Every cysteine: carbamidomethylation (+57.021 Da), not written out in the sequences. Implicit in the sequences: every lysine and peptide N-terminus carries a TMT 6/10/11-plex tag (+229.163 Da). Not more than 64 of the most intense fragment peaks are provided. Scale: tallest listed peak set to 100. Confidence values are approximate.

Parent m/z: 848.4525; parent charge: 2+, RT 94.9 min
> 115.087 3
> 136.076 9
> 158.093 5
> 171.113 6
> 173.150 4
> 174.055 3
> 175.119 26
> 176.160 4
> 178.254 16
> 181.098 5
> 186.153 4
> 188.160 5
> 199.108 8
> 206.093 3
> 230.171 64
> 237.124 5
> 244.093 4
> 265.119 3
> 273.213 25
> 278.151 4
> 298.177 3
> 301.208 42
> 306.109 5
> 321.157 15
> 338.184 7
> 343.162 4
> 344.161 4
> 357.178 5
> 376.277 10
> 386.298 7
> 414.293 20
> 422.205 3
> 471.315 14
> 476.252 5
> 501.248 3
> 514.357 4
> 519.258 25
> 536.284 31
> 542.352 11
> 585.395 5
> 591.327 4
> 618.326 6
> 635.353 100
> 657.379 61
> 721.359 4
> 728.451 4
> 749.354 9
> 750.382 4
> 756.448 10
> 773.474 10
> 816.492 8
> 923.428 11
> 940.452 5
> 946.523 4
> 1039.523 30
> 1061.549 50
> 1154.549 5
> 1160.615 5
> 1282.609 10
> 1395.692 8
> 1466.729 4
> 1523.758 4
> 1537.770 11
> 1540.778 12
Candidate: ALGADVW[+3.9949]DVPTYR
Estimated probability: 90%
Modified residues: oxidation to kynurenine on W7
Monoisotopic mass: 1694.8831 Da
Explained intensity: 83%
Species: Desulfitobacterium hafniense
Neutral mass: 1694.890 Da
Peak annotations: 635.353 y5, 230.171 whole tag, 657.379 b5, 1061.549 b8, 301.208 b1, 536.284 y4, 1039.523 y8, 175.119 y1, 273.213 a1, 519.258 y4-NH3, 414.293 b2, 321.157 y2-NH3, 471.315 b3, 542.352 b4, 923.428 y7-NH3, 756.448 b6, 1282.609 y11, 136.076 imm Y, 199.108 internal PT, 1395.692 y12, 338.184 y2, 386.298 a2, 618.326 y5-NH3, 171.113 internal LG, 181.098 internal PT-H2O, 237.124 internal TY-CO, 158.093 y1-NH3, 1160.615 b9, 940.452 y7, 306.109 internal W[+3.9949]D, 1154.549 y9, 357.178 internal LGAD, 514.357 a4, 750.382 y6, 946.523 b7, 728.451 a6, 244.093 internal GAD, 343.162 internal GADV, 298.177 internal VPT, 265.119 internal TY, 422.205 y3-NH3

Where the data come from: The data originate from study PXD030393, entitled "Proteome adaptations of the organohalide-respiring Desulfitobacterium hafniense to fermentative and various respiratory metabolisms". Taxon: Desulfitobacterium hafniense DCB-2. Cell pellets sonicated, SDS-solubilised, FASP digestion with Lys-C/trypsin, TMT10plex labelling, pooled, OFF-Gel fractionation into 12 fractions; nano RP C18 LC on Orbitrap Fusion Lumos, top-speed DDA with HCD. Digestion was done with trypsin. MS2 spectra: HCD, acquired on Orbitrap Fusion Lumos.